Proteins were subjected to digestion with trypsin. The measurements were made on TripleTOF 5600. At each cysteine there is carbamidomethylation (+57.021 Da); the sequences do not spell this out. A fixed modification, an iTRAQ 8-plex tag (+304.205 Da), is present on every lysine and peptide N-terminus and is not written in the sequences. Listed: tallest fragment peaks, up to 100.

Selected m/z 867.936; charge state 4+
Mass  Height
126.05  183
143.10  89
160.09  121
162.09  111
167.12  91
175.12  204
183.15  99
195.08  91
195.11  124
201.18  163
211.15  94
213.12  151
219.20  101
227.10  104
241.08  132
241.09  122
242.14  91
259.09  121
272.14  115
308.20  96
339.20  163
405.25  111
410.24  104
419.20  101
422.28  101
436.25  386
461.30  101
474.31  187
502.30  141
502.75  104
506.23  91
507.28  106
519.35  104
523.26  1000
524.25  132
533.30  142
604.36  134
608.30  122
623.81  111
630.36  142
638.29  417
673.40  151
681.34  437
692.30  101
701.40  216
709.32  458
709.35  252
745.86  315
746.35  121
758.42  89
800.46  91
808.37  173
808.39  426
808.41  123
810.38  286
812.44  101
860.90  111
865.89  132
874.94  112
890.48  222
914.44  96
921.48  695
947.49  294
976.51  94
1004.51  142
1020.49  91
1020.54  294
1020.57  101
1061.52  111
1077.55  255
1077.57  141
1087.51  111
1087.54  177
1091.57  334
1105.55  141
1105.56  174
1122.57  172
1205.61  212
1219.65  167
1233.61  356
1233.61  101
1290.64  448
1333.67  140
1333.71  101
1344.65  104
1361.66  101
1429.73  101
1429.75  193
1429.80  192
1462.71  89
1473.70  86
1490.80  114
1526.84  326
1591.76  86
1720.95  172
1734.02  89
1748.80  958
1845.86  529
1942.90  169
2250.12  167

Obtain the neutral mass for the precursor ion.
It is 3467.715 Da, since (m/z − 1.00728) × 4 gives that value.

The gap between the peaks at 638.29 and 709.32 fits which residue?
The distance between the peaks is 71.03, which fits the residue mass of alanine (A), 71.04.

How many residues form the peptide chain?
The peptide is 33 residues long.

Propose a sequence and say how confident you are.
{"RGGGGSGGGGTQGAEEEPPPPLQAVLVADSFNR": "99%"}

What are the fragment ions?
167.12: internal PP-CO; 175.12: y1; 195.11: internal PP; 227.10: internal EP; 241.08: internal EE-H2O; 259.09: internal EE; 272.14: y2-NH3; 405.25: internal PPPL; 419.20: y3-NH3; 436.25: internal PPLQ; 461.30: b1; 502.30: internal PPPPL; 502.75: b10^2; 506.23: y4-NH3; 523.26: y4; 533.30: internal PPPLQ; 608.30: b12-H2O^2; 630.36: internal PPPPLQ; 638.29: y5; 681.34: b14^2; 692.30: y6-NH3; 709.32: y6; 745.86: b15^2; 758.42: b6-H2O; 808.39: y7; 810.38: b16^2; 812.44: y15^2; 865.89: b17-H2O^2; 890.48: b8; 914.44: b18-H2O^2; 921.48: y8; 947.49: b9; 976.51: a10; 1004.51: b10; 1020.49: b20^2; 1020.54: y9; 1077.57: a11; 1087.54: b11-H2O; 1091.57: y10; 1105.56: b11; 1205.61: a12; 1219.65: y11; 1233.61: b12; 1290.64: b13; 1333.67: a14; 1344.65: b14-NH3; 1361.66: b14; 1429.80: y13; 1473.70: b15-NH3; 1526.84: y14; 1720.95: y16; 1748.80: b17; 1845.86: b18; 1942.90: b19; 2250.12: b22

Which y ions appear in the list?
y1, y4, y5, y6, y7, y8, y9, y10, y11, y13, y14, y15 and y16.